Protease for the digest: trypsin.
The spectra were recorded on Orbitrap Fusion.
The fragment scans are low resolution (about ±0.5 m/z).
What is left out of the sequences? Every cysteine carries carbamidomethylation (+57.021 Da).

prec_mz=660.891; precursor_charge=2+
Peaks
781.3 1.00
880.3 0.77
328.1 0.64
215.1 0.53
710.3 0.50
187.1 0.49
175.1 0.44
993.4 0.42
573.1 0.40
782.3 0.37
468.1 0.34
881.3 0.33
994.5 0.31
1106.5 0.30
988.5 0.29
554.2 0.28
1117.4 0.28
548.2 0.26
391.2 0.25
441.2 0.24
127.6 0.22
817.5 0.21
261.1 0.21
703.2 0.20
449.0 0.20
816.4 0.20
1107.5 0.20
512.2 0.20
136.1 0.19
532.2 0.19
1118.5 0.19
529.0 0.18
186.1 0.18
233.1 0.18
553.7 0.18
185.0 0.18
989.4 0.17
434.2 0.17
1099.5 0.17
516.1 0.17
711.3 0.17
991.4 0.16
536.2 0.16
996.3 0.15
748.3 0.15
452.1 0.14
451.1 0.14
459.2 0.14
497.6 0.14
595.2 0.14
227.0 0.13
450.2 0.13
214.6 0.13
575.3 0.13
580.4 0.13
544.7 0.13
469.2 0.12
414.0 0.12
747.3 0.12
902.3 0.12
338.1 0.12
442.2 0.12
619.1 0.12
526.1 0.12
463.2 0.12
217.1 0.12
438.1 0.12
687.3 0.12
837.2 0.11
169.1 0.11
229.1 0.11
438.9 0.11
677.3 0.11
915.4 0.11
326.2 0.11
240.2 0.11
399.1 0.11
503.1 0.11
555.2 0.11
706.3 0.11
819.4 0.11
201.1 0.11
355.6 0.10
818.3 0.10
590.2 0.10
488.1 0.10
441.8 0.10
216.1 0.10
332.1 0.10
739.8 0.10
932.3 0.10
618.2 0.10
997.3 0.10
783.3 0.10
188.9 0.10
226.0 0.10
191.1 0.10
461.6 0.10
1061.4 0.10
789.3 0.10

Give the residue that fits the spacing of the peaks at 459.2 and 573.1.
With a residue mass of 114.0, asparagine (N) matches the gap of 113.9.

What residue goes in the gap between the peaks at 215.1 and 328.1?
The interval measures 113.0 and matches leucine or isoleucine (L/I), residue mass 113.1.

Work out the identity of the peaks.
m/z 175.1: y(1) +R
m/z 459.2: y(4) +GIN
m/z 573.1: y(5) +N
m/z 710.3: y(6) +H
m/z 355.6: y(6)(2+)
m/z 781.3: y(7) +A
m/z 880.3: y(8) +V
m/z 993.4: y(9) +L
m/z 1106.5: y(10) +L
m/z 553.7: y(10)(2+)
m/z 215.1: b(2) +TI
m/z 328.1: b(3) +L
m/z 441.2: b(4) +L
m/z 748.3: b(7) +VAH
m/z 187.1: a(2)
m/z 512.2: a(5)
m/z 711.3: y(6) isotope
m/z 782.3: y(7) isotope
m/z 881.3: y(8) isotope
m/z 994.5: y(9) isotope
m/z 1107.5: y(10) isotope

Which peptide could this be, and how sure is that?
TILLVAHNGINR, probability 0.99

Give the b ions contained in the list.
b2, b3, b4 and b7.

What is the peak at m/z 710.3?
m/z 710.3 is identified as y(6), representing the last 6 residues (HNGINR), charge 1+.

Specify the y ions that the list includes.
y1, y4, y5, y6, y7, y8, y9 and y10.